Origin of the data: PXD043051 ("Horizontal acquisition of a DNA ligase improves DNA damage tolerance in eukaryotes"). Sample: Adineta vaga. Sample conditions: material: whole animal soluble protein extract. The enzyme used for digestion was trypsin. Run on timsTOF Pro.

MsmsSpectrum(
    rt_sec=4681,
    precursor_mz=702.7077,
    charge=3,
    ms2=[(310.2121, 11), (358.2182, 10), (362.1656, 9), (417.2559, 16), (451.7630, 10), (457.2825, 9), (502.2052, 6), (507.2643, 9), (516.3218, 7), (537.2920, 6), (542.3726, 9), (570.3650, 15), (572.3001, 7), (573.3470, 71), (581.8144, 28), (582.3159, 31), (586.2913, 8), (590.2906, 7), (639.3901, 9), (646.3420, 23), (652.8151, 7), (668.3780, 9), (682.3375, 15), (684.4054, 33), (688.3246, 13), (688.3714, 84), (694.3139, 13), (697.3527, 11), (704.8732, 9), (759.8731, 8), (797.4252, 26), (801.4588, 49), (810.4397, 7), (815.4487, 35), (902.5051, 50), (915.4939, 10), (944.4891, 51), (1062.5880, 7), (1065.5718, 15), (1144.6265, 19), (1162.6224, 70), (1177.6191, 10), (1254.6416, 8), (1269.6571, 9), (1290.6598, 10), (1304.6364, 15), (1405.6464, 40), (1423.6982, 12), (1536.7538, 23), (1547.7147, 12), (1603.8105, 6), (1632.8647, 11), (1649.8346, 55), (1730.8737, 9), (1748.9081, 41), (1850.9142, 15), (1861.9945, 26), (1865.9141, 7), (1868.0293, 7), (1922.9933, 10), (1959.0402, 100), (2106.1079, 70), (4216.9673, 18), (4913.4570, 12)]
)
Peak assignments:
ion	m/z
y3	417.2559
y4	516.3218
y5	573.3470
y6	688.3714
y7	801.4588
y8	902.5051
y8++	451.7630
y9	1065.5718
y10	1162.6224
y10++	581.8144
y11++	646.3420
y13	1536.7538
y14	1649.8346
y15	1748.9081
y16	1861.9945
y17	1959.0402
b3	358.2182
b4	457.2825
b5	570.3650
b6	684.4054
b7	815.4487
b8	944.4891
y10-H2O	1144.6265
y13-H2O++	759.8731
y15-H2O	1730.8737
b7-H2O	797.4252
a5	542.3726
prec	2106.1079
internal-PLV	310.2121
internal-PLVLNM	668.3780
y10++ M+1	582.3159
Likeliest peptide: FPLVLNMEPYTLDGVNKR [0.99]
Modifications: none
Chemical formula: C96H152N24O27S
Calculated monoisotopic mass: 2105.0979 Da
Precursor mass error: +1.6 ppm
Explained intensity: 74%
Bond coverage: 15 of 17
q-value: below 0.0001
Observed mass: 2105.101 Da